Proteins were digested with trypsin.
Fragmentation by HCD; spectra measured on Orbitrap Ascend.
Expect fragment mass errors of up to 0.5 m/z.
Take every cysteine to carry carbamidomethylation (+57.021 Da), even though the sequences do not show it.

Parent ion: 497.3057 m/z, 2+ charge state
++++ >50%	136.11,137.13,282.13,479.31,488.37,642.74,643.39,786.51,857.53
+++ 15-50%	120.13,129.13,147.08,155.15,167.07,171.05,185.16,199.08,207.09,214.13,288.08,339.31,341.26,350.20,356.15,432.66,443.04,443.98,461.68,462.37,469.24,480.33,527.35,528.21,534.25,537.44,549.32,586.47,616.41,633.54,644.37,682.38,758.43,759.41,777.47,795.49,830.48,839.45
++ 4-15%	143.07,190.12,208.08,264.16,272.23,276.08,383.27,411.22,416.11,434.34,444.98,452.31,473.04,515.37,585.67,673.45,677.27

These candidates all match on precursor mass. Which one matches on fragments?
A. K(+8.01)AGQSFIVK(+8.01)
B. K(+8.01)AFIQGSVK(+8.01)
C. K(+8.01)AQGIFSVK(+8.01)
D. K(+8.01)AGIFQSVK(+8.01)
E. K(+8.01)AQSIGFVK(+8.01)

Answer: D (K(+8.01)AGIFQSVK(+8.01)). Matching b and y ions: 6 for A, 6 for B, 7 for C, 9 for D and 5 for E.

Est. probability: 0.99
Peak identities: 155.15 [y1] | 341.26 [y3] | 469.24 [y4] | 616.41 [y5] | 786.51 [y7] | 857.53 [y8] | 839.45 [b8] | 137.13 [y1-H2O] | 452.31 [y4-NH3] | 488.37 [parent-H2O(2+)] | 120.13 [immonium F]